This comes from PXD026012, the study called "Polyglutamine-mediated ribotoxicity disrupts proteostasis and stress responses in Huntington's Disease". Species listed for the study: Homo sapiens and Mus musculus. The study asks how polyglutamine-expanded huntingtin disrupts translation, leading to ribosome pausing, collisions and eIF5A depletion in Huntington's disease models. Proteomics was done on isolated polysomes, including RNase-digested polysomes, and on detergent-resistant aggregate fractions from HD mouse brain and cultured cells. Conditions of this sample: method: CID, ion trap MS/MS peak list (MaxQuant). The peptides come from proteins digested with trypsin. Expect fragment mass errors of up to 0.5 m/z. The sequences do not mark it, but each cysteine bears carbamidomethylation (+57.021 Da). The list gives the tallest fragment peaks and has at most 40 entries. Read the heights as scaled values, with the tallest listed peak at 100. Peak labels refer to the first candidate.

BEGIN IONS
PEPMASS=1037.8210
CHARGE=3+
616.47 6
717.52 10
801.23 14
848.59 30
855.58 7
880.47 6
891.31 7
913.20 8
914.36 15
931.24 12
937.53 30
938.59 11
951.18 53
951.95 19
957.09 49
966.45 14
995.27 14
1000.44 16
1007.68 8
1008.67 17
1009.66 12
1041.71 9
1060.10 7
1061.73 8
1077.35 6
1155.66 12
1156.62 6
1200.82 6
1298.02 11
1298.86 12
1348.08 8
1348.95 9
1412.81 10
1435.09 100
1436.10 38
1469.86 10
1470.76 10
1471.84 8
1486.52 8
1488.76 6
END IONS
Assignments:
- 616.47: y5
- 717.52: y6 +T
- 880.47: y7 +Y
- 937.53: y8 +G
- 1008.67: y9 +A
- 1155.66: y10 +F
- 1007.68: y18(2+)
- 1435.09: y26(2+)
- 914.36: b8
- 938.59: y8 M+1
- 1009.66: y9 M+1
- 1156.62: y10 M+1
Suggested sequence: [Carbamyl]-AEPPQCTSLAWSADGQTLFAGYTDNLVR
P(correct): 0.35
Runners-up: none of these (prob. 0.65)
Neutral mass: 3110.441 Da